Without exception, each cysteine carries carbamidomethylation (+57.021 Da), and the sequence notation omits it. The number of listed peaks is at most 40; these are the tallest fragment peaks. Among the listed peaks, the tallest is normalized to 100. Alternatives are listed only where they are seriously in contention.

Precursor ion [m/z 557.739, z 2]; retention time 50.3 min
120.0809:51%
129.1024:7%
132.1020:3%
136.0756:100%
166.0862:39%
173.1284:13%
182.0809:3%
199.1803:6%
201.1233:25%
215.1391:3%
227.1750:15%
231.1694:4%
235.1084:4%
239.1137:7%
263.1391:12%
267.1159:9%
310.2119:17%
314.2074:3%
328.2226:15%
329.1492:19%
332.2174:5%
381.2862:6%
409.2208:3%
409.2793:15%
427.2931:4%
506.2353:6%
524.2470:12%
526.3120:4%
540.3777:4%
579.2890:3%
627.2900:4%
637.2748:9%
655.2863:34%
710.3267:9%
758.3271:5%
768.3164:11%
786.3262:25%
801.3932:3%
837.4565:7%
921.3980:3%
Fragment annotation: 166.0862 (y_1 +F); 329.1492 (y_2 +Y); 239.1137 (b_2 +HT); 409.2208 (b_4 +VA); 524.2470 (b_5 +D); 655.2863 (b_6 +M); 786.3262 (b_7 +M); 506.2353 (b_5-H2O); 637.2748 (b_6-H2O); 768.3164 (b_7-H2O); 627.2900 (a_6); 758.3271 (a_7); 173.1284 (int TV-CO); 201.1233 (int TV); 120.0809 (immonium F); 136.0756 (immonium Y)
Candidate sequences:
1. HTVADMMYF, probability 99%
Elemental formula: C50H71N11O14S2 | Monoisotopic mass: 1113.4623 Da | Bonds covered: 6 of 8 | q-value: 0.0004 | Protein match: Very-long-chain (3R)-3-hydroxyacyl-CoA dehydratase 3 (HACD3, Q9P035) | Position in protein: 185-193 | Organism: Homo sapiens | Order not shown by the fragments: H1-T2, V3-A4

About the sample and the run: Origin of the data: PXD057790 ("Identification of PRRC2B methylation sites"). The biological source of the sample is Homo sapiens. Experimental condition: strain: HEK 293T; extract: chymotrypsin digest. Peptides were generated by digestion with chymotrypsin. Mass spectrometer: Q Exactive. Fragmentation method: HCD.